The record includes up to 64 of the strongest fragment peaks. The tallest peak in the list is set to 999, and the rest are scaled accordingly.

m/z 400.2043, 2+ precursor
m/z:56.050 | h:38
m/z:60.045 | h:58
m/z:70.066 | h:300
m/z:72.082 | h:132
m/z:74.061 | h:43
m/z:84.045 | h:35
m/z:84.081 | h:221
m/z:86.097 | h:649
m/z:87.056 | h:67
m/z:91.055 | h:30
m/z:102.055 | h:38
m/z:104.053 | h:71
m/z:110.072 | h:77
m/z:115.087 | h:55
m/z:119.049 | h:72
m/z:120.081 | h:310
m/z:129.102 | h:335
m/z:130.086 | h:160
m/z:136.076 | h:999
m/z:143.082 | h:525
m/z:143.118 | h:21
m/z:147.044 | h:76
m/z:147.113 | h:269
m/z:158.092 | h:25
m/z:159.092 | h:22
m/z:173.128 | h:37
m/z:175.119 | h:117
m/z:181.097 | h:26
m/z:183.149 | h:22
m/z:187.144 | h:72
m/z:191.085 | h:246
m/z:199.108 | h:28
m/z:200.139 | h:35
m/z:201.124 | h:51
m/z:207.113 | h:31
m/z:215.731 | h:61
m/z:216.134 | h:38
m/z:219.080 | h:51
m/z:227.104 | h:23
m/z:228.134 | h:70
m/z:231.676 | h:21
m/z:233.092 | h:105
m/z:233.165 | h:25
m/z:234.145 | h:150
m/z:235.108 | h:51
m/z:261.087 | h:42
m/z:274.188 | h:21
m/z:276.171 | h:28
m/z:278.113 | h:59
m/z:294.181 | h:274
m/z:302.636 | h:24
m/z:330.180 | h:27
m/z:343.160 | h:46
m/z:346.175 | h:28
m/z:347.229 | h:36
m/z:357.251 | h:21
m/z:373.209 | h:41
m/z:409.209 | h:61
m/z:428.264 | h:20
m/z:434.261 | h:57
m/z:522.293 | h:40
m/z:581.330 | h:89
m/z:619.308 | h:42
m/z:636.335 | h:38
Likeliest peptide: SMFSLSK
Conf.: 99%
Modifications: none; Calculated mass: 798.3946 Da; Error: -0.7 ppm; Bonds covered: 5 of 6; From protein: Large ribosomal subunit protein eL6 (EmuJ_000446300, A0A068XXS3); Location: 228-234; Residues whose order the peaks leave open: S1-M2
Annotation: 60.05 (a1), 84.08 (imm K-NH3), 86.10 (imm L/I), 104.05 (imm M), 120.08 (imm F), 129.10 (y1-H2O), 130.09 (y1-NH3), 147.11 (y1), 191.09 (a2), 216.13 (y2-H2O), 219.08 (b2), 234.15 (y2), 347.23 (y3), 434.26 (y4), 581.33 (y5)

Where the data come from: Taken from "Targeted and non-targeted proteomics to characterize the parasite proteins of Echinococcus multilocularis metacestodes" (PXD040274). The material is from Echinococcus multilocularis. Sample conditions: material: metacestode vesicle tissue; method: nanoLC C18, Q Exactive, data-dependent label-free. The digest was prepared with trypsin. Note that fragmentation was by HCD.